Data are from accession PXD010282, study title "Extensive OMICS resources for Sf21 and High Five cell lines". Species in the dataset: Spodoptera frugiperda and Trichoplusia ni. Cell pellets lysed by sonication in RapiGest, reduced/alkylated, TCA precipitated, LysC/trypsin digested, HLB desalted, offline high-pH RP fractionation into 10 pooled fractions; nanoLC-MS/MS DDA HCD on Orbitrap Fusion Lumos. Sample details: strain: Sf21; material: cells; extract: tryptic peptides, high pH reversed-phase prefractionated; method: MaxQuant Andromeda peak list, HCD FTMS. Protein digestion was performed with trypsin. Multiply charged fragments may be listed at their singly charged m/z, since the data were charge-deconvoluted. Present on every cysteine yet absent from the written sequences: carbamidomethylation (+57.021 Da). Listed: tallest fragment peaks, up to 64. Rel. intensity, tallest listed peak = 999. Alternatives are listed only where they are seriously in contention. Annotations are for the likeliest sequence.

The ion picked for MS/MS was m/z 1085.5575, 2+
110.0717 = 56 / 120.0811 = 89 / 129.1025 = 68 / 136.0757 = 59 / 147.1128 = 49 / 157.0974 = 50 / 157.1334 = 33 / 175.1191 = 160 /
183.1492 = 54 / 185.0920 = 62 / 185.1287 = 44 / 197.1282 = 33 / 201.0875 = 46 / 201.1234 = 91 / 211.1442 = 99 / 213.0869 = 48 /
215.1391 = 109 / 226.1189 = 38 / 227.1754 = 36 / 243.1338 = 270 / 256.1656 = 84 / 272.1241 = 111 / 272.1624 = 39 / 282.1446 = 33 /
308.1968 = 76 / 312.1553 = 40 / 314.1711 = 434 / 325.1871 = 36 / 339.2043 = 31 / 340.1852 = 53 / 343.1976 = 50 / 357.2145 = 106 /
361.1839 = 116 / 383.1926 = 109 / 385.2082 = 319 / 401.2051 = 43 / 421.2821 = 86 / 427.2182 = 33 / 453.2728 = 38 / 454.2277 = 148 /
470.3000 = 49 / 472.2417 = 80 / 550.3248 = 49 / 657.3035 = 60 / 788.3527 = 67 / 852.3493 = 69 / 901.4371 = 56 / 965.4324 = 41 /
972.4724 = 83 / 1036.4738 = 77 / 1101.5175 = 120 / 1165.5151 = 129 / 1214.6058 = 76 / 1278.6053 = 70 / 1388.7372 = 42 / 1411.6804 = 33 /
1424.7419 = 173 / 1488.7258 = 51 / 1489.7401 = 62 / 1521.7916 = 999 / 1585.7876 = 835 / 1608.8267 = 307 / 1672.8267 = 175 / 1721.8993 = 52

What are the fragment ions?
* 175.12 = y1
* 361.18 = y3
* 852.35 = y7
* 965.43 = y8
* 1036.47 = y9
* 1165.52 = y10
* 1278.61 = y11
* 1488.73 = y13
* 1585.79 = y14
* 1672.83 = y15
* 243.13 = b2
* 314.17 = b3
* 385.21 = b4
* 788.35 = y7-CH4SO
* 901.44 = y8-CH4SO
* 972.47 = y9-CH4SO
* 1101.52 = y10-CH4SO
* 1214.61 = y11-CH4SO
* 1424.74 = y13-CH4SO
* 1521.79 = y14-CH4SO
* 1608.83 = y15-CH4SO
* 1721.90 = y16-CH4SO
* 215.14 = a2
* 357.21 = a4
* 256.17 = internal-AAI
* 272.12 = internal-EAA
* 272.16 = internal-AIS
* 282.14 = internal-SPP
* 308.20 = internal-PPL
* 325.19 = internal-LTQ-H2O
* 343.20 = internal-LTQ
* 421.28 = internal-PPLI
* 453.27 = internal-PLIE
* 550.32 = internal-PPLIE
* 1489.74 = y13 isotope

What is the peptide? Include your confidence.
- LEAAISPPLIEALTQM[+15.9949]DADR - 99%

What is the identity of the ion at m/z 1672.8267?
The annotation at m/z 1672.8267 is y15, which stands for the last 15 residues (SPPLIEALTQMDADR), charge 1+.

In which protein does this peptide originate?
Conserved oligomeric Golgi complex subunit 7 (LOC118278669, A0A9R0F2I9, Spodoptera frugiperda), residues 186 to 205 (other genes whose proteins hold it: 2).